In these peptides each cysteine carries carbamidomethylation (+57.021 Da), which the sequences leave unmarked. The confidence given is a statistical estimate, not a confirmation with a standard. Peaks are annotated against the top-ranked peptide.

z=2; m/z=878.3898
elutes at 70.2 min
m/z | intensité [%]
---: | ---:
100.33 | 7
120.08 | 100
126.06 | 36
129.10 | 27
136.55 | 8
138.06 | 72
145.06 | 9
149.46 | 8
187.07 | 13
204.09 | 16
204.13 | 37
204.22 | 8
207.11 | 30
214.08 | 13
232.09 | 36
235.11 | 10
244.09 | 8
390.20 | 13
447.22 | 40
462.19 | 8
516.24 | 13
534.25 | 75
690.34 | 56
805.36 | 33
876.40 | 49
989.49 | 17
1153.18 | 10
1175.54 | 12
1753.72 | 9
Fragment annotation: {"Imm-F": 120.08, "y1-18": 129.10, "b2": 145.06, "int(DA)": 187.07, "y2": 204.13, "int(SF-28)": 207.11, "b3-18": 214.08, "b3": 232.09, "int(SF)": 235.11, "int(ADG)": 244.09, "y4": 390.20, "y5": 447.22, "y6-18": 516.24, "y6": 534.25, "y8": 690.34, "y9": 805.36, "y10": 876.40, "y11": 989.49, "y13": 1175.54}
Candidate peptides:
1. SGSFSDADLADGVSGGEGK | 99%
Calculated monoisotopic mass: 1754.7595 Da
Precursor error: +3.2 ppm
Explained intensity: 77%
Bond coverage: 11 of 18
Source protein: CD99 antigen (CD99, P14209)
Residues: 87-105
Measured neutral mass: 1754.765 Da
Order not fixed by the main ion series: S1-G2, F4-D6, A7-D8, G12-V13, G16-E17, G18-K19

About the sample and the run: The sample analysed here came from Homo sapiens. Conditions of this sample: material: primary fibroblasts; treatment: untreated control; extract: cytoplasmic fraction; method: LC-MS/MS data-dependent, Q Exactive, label-free. The fragments were produced by HCD.